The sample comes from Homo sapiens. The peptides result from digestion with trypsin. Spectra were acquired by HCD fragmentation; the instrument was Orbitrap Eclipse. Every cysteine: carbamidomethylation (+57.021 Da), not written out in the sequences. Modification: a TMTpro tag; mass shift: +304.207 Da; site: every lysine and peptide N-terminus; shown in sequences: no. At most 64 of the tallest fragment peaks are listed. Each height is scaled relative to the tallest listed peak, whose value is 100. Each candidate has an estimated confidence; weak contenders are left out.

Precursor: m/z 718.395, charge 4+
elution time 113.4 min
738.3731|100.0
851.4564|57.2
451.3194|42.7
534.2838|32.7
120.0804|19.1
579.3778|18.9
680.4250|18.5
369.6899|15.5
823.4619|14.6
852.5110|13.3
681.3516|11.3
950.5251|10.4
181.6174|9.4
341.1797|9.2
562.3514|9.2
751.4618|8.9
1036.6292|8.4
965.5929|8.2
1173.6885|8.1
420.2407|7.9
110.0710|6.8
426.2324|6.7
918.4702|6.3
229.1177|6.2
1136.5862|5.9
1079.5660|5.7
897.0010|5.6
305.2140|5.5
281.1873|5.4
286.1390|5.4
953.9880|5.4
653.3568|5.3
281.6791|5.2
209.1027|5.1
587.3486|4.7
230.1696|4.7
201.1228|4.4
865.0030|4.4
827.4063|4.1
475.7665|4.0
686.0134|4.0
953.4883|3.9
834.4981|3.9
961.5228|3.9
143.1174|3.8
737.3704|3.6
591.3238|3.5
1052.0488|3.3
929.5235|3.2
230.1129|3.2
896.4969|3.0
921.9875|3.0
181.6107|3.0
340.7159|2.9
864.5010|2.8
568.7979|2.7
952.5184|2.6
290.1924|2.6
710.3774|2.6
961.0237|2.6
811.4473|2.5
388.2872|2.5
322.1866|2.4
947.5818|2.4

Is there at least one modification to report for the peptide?
Yes: oxidation on M10.

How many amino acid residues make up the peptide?
Residues: 21.

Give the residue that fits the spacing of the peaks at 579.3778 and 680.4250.
Peak-to-peak difference 101.0472; matches threonine (T), residue mass 101.0477.

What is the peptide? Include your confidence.
DNFGIVEGLM[Oxidation]TTVHAITATQK - 0.99

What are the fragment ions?
imm. H at 110.0710, imm. F at 120.0804, internal TV at 201.1228, internal HA at 209.1027, internal VE at 229.1177, internal TQ at 230.1129, y_2-NH3++ at 281.6791, internal VEG at 286.1390, y_2++ at 290.1924, cleaved tag at 305.2140, internal HAI at 322.1866, y_3++ at 340.7159, b_1 at 420.2407, y_1 at 451.3194, b_2 at 534.2838, y_2-NH3 at 562.3514, y_2 at 579.3778, y_8++ at 587.3486, a_3 at 653.3568, y_3 at 680.4250, b_3 at 681.3516, a_4 at 710.3774, b_4 at 738.3731, y_4 at 751.4618, y_12++ at 811.4473, a_5 at 823.4619, y_5-H2O at 834.4981, b_5 at 851.4564, y_5 at 852.5110, y_14-CH4SO++ at 864.5010, y_14-CH4SO++ isotope at 865.0030, y_14++ at 896.4969, y_14++ isotope at 897.0010, y_6-H2O at 947.5818, b_6 at 950.5251, b_15++ at 953.4883, b_15++ isotope at 953.9880, y_15++ at 961.0237, y_15++ isotope at 961.5228, y_6 at 965.5929, y_7 at 1036.6292, b_17-NH3++ at 1052.0488, b_7 at 1079.5660, b_8 at 1136.5862, y_8 at 1173.6885

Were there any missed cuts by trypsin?
Missed cleavages: none.

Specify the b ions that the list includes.
b1, b2, b3, b4, b5, b6, b7, b8 and b15.